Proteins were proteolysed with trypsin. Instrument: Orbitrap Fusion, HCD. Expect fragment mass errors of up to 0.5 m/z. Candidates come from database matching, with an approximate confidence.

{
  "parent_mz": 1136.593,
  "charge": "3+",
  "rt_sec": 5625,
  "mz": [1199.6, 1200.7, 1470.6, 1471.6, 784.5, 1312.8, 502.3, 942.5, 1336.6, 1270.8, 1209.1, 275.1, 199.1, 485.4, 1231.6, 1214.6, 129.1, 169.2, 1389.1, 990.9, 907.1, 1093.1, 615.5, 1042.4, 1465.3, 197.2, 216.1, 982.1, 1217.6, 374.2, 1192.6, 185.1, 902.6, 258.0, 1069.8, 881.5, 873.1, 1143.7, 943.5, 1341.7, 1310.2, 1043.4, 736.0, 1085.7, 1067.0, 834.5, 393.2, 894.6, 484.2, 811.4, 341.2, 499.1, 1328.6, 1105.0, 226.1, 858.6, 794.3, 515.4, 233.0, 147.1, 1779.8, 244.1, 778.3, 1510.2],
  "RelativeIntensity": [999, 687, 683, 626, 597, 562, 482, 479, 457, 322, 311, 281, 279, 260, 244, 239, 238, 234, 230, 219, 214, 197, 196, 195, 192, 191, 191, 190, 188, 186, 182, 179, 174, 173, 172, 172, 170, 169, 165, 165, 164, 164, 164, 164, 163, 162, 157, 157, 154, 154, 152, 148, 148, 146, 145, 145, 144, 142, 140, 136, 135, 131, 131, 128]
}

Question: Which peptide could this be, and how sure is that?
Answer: FLVDGQWTHDAAEPVITSQLGTVNNVIQVQK
Probability: 99%

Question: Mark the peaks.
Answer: 1199.6 -> y11 or b10; 1470.6 -> b13; 1471.6 -> b13 13C; 784.5 -> b14^2; 1312.8 -> y12; 502.3 -> y4; 942.5 -> y8; 1270.8 -> b11; 275.1 -> y2; 1231.6 -> y23^2; 615.5 -> y5; 374.2 -> y3; 258.0 -> y2-17; 1069.8 -> y20^2; 881.5 -> b16-18^2; 943.5 -> y8 13C; 1341.7 -> b12; 736.0 -> b13^2; 484.2 -> y4-18; 811.4 -> y7-17; 1105.0 -> b20^2 or y21^2; 233.0 -> a2; 147.1 -> y1; 1779.8 -> b16

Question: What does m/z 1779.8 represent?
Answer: The signal at m/z 1779.8 corresponds to b16, namely the first 16 residues (FLVDGQWTHDAAEPVI), charge 1+.